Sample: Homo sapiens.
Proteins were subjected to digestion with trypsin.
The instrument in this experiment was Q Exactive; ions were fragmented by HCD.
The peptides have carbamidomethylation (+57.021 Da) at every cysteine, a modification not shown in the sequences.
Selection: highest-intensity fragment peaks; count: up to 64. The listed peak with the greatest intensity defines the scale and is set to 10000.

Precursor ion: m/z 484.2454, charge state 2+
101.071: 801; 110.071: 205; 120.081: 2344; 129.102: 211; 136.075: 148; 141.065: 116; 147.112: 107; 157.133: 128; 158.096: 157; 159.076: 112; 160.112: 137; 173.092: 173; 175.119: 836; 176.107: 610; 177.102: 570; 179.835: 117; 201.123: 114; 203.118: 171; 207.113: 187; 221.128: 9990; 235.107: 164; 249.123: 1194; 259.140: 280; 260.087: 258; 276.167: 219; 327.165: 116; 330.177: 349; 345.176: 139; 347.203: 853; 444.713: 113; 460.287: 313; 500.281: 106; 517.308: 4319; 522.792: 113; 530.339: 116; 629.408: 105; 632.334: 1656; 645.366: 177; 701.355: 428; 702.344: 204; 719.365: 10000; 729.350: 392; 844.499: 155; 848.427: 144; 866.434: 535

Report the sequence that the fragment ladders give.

Given a precursor m/z of 484.2454 and a charge of 2+, the neutral mass equals 966.476 Da.

y ladder as read from the C-terminus, with water plus a proton (19.018) as the base:
y1 175.119: +156.101 = R
y2 276.167: +101.048 = T
y3 347.203: +71.036 = A
y4 460.287: +113.084 = L/I
y5 517.308: +57.021 = G
y6 632.334: +115.026 = D
y7 719.365: +87.031 = S
y8 866.434: +147.069 = F
The whole peptide (MH+) lies 101.05 above the last y ion, matching T

The matching sequence is TFSDGLATR, which has a calculated mass of 966.477 Da. The steps do not tell L from I, so the letters chosen there are not shown by the ladders.

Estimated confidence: 99%
Peak annotations: 120.08 -> immonium F, 173.09 -> internal AT, 175.12 -> y(1), 207.11 -> internal FS-CO, 221.13 -> a(2), 235.11 -> internal FS, 249.12 -> b(2), 259.14 -> y(2)-NH3, 260.09 -> internal SDG, 276.17 -> y(2), 330.18 -> y(3)-NH3, 347.20 -> y(3), 460.29 -> y(4), 500.28 -> y(5)-NH3, 517.31 -> y(5), 632.33 -> y(6), 701.36 -> y(7)-H2O, 702.34 -> y(7)-NH3, 719.37 -> y(7), 848.43 -> y(8)-H2O, 866.43 -> y(8)